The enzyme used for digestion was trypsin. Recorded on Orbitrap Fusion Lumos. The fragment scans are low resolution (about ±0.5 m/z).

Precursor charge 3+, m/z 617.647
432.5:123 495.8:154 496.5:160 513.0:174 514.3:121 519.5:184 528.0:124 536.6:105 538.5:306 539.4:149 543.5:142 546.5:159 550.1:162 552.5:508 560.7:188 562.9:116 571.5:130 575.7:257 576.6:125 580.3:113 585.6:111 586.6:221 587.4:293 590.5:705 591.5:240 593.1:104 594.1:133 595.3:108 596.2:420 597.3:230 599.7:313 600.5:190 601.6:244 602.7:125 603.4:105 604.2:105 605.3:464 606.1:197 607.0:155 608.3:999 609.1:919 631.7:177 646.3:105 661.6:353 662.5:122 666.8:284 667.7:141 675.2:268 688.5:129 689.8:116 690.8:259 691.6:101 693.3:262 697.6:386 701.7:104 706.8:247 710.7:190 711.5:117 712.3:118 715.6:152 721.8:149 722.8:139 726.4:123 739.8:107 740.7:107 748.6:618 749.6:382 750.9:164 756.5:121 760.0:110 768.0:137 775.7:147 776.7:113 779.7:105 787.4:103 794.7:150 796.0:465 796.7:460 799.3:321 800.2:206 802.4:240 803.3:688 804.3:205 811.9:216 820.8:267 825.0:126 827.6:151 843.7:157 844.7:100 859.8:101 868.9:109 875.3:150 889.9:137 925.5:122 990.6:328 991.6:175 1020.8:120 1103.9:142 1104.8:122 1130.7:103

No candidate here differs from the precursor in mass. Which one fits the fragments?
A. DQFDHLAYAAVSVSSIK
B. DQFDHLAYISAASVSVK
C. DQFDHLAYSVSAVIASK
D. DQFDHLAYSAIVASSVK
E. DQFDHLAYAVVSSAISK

Answer: B
Matched b and y ions by option: 9 for A, 21 for B, 11 for C, 13 for D and 10 for E.

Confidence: 99%
Identified fragments:
y4 432.5
y5 519.5
y6 590.5
y7 661.6
y8 748.6
y10++ 513.0
y12++ 605.3
y16++ 868.9
b6 756.5
b7 827.6
b8 990.6
b9++ 552.5
b10++ 596.2
b11++ 631.7
b13++ 710.7
b14++ 760.0
y6 iso1 591.5
y7 iso1 662.5
y8 iso1 749.6
b8 iso1 991.6